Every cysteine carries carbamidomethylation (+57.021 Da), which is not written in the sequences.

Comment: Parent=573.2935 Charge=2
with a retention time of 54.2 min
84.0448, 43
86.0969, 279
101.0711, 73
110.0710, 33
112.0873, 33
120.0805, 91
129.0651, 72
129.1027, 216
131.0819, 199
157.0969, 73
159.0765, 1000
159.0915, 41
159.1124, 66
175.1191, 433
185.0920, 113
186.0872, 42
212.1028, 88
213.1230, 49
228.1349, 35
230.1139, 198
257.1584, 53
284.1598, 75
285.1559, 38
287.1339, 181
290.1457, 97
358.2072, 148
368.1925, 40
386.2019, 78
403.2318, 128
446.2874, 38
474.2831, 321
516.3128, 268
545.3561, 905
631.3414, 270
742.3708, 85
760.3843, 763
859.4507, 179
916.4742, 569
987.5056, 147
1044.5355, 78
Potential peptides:
1. TGAGVEDLLDR (confident, 99%)
Precursor error: +0.0 ppm
Peak assignments:
immonium E-H2O	84.04
immonium L/I	86.10
int(GA-CO)	101.07
immonium R-NH3	112.09
int(GA)	129.07
int(GV-CO)	129.10
a2	131.08
int(GV)	157.10
b2	159.08
y1	175.12
int(GAG)	186.09
b3-H2O	212.10
int(AGV)	228.13
b3	230.11
int(GAGV)	285.16
b4	287.13
y2	290.15
a5	358.21
b5-H2O	368.19
b5	386.20
y3	403.23
y4	516.31
y5	631.34
y6-H2O	742.37
y6	760.38
y7	859.45
y8	916.47
y9	987.51
y10	1044.54

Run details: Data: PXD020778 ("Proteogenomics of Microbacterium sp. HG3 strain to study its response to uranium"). The specimen is from Microbacterium sp. Sample details: strain: HG3. The peptides result from digestion with trypsin. The mass spectrometer was Q Exactive HF.